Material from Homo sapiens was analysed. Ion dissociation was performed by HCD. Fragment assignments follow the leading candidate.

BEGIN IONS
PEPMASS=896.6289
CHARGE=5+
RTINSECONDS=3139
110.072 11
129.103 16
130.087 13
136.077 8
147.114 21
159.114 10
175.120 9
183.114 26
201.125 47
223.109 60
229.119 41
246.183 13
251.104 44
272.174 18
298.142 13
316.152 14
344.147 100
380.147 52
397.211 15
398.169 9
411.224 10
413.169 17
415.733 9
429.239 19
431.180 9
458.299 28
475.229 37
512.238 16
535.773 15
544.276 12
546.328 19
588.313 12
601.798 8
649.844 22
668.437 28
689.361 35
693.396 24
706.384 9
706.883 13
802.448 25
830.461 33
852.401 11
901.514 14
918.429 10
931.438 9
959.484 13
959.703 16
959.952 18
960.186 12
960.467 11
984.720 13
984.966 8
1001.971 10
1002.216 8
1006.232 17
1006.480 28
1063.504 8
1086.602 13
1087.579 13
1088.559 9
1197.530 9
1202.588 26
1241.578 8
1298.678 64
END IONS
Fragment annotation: y1 (175.120), y4 (475.229), y5 (588.313), y6 (689.361), y7 (802.448), y8 (901.514), y10 (1086.602), y12 (1298.678), y12(2+) (649.844), y13(2+) (706.384), internal SYE (380.147), internal PDGQ (398.169), immonium Y (136.077), y13(2+) M+1 (706.883)
Proposed peptide: [Carbamyl]-KLC[Carbamidomethyl]YVALDFENEMATAASSSSLEKSYELPDGQVITIGNER - low, 45%; or K[Carbamyl]LC[Carbamidomethyl]YVALDFENEMATAASSSSLEKSYELPDGQVITIGNER - very low, 5%; or KLC[Carbamidomethyl]YVALDFENEMATAASSSSLEK[Carbamyl]SYELPDGQVITIGNER - very low, 5%; or other - low, 45%